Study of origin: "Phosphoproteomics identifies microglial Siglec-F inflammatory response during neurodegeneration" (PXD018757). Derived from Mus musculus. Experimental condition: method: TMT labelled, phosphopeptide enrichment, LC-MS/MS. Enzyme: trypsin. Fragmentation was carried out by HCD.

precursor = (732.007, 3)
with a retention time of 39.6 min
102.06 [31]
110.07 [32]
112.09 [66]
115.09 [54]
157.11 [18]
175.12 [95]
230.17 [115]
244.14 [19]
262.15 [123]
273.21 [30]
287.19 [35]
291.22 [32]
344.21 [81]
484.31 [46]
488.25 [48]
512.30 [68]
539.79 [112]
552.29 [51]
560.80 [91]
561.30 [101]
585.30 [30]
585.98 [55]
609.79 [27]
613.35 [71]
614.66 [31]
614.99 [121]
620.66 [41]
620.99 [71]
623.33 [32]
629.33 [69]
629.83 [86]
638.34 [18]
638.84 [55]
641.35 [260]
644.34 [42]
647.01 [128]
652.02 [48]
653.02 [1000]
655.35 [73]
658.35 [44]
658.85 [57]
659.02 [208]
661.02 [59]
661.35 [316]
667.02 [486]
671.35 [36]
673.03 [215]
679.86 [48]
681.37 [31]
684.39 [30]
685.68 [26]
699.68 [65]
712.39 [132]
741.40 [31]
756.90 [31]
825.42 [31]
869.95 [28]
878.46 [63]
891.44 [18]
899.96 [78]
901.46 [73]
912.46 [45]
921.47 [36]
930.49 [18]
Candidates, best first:
1) (+229.16)-GGPAEAPS(+79.97)PRGS(+79.97)PRPESR: 0.99
Formula: C82[13C]4H143N28[15N]O34P2
Theoretical neutral mass: 2192.9932 Da
Matched intensity: 28%
Cleavages seen: 10 of 17
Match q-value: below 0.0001
From protein: Transmembrane protein 245 (Tmem245, B1AZA5)
Protein positions: 5-22
Precursor neutral mass: 2192.999 Da
Fragment ions: b5 (641.35); b6 (712.39); y2 (262.15); intact tag (230.17); y10-98^2+i (561.30); y1 (175.12); y10-98^2 (560.80); b2 (344.21); a5 (613.35); b4 (512.30); imm R-17 (112.09); b8-98 (878.46); y4 (488.25); a4 (484.31); b1 (287.19); b5-18 (623.33); y6 (741.40); imm E (102.06); a6 (684.39); y10^2 (609.79); y2-18 (244.14); y1-18 (157.11)